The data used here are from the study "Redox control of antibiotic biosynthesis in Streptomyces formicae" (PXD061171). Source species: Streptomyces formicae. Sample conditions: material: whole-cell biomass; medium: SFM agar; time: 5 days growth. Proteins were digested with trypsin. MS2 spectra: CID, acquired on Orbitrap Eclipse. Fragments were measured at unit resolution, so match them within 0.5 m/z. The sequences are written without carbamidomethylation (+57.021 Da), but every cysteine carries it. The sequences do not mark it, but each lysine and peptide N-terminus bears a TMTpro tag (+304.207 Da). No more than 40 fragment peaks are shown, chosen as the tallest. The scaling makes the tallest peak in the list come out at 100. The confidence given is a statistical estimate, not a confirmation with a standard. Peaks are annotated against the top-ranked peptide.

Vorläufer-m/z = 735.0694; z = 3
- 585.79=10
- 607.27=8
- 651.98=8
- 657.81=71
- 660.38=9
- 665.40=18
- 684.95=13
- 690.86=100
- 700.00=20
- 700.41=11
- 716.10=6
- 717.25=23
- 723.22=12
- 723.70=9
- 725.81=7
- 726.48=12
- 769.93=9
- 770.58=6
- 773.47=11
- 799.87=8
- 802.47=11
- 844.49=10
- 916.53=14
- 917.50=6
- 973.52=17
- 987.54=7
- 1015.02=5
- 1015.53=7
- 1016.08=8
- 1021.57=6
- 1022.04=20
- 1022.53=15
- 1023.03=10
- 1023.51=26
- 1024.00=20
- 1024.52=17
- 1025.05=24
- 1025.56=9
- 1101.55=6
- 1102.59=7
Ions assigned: {"y3": 665.40, "y4": 802.47, "y5": 916.53, "y6": 1015.53, "y7": 1102.59, "y10++": 716.10, "b5": 660.38, "b6": 773.47, "b8": 973.52, "b9": 1101.55, "b13++": 769.93, "b14+++": 657.81, "b15+++": 690.86, "b10-H2O++": 585.79, "b7 or y13++": 844.49, "y5 13C": 917.50}
Proposed sequence: GGPGSIAEQSVNHKVD (confident, 99%)
Modified residues: only the fixed ones | Formula: C82[13C]14H157N23[15N]4O31 | Error: -1.2 ppm | Share of listed intensity explained: 51% | Bond coverage: 10 of 15 | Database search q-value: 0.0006 | Observed mass: 2202.186 Da | Cleavage: one end was not made by the enzyme | Order taken from the database: G1-S5, A7-E8